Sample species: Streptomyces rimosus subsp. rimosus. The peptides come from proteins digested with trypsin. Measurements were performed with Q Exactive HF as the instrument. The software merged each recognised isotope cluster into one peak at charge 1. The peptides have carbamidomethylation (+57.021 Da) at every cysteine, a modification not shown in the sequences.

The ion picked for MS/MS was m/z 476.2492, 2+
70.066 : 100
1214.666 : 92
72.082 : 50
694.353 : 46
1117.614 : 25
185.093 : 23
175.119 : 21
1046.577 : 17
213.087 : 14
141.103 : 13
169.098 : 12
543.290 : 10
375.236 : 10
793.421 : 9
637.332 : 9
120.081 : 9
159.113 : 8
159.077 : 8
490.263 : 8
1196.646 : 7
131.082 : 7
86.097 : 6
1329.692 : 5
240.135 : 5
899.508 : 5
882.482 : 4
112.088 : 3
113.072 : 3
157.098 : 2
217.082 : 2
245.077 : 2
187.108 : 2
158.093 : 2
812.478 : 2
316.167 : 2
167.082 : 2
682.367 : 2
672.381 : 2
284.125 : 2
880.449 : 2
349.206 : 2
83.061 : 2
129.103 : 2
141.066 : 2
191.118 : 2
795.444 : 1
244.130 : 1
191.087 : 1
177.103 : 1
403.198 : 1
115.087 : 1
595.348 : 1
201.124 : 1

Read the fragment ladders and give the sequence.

Neutral precursor mass: 950.484 Da, from m/z 476.2492 at charge 2+.

y series, read from the C-terminus, beginning at water plus a proton (19.018):
y1 175.119: +156.101 = R
y3 375.236: +200.117 = a gap, perhaps L/I + S, or T + V
y4 490.263: +115.027 = D
y5 637.332: +147.069 = F
y6 694.353: +57.021 = G
y7 793.421: +99.068 = V
y8 880.449: +87.028 = S
Spacing between the final y ion and MH+: 71.04 = A

These singly charged ions give only part of the sequence: ASVGFD[200.117 Da]R.

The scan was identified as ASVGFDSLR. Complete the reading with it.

The gap of 200.117 is SL, calculated 200.116.
The peptide's calculated mass is 950.482 Da.

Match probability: 99%
Peaks accounted for: 72.082 is imm V, 694.353 is y6, 175.119 is y1, 375.236 is y3, 793.421 is y7, 637.332 is y5, 120.081 is imm F, 159.077 is b2, 490.263 is y4, 131.082 is a2, 86.097 is imm L/I, 240.135 is b3-H2O, 112.088 is imm R-NH3, 158.093 is y1-NH3, 880.449 is y8, 141.066 is b2-H2O, 244.130 is int(SVG)